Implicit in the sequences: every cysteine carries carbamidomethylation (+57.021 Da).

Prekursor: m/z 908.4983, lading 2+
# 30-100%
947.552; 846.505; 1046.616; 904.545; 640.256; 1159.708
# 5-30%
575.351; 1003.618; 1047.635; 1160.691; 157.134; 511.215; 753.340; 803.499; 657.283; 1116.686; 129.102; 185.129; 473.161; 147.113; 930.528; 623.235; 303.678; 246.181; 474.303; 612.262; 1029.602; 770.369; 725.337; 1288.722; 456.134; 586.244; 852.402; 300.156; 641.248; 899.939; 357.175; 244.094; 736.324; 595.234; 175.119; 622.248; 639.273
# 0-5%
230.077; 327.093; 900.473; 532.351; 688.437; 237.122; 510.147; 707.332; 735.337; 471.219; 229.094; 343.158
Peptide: ALDNNELVTGTITGK(+43.01)VK
P(correct): 90%
Not ruled out: none in contention
Modifications: carbamylation on K15
Theoretical neutral mass: 1814.9738 Da
Mass error: +4.5 ppm
Share of listed intensity explained: 65%
Bonds covered: 11 of 16
Interpreted peaks: 147.11 (y1), 246.18 (y2), 474.30 (y4), 575.35 (y5), 688.44 (y6), 846.51 (y8), 947.55 (y9), 1046.62 (y10), 1159.71 (y11), 185.13 (b2), 300.16 (b3), 657.28 (b6), 770.37 (b7), 129.10 (y1-H2O), 930.53 (y9-NH3), 1029.60 (y10-NH3), 511.22 (b5-NH3), 639.27 (b6-H2O), 640.26 (b6-NH3), 753.34 (b7-NH3), 852.40 (b8-NH3), 157.13 (a2), 229.09 (int(NN)), 230.08 (int(DN)), 244.09 (int(NE)), 357.18 (int(NEL)), 471.22 (int(NNEL)), 473.16 (int(DNNE))

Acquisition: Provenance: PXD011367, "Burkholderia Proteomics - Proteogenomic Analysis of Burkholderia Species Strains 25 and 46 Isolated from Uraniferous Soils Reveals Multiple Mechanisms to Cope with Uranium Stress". The sample is from Burkholderia sp. H5.7(2011). The sample: strain: SRS-46; genome: SAMN08567954; material: cells; treatment: uranyl nitrate; dose: 1000 µM uranium; time: 1 day; medium: 4 M medium with 0.04% yeast extract. Proteolysis was carried out with trypsin. These spectra were measured on Q Exactive.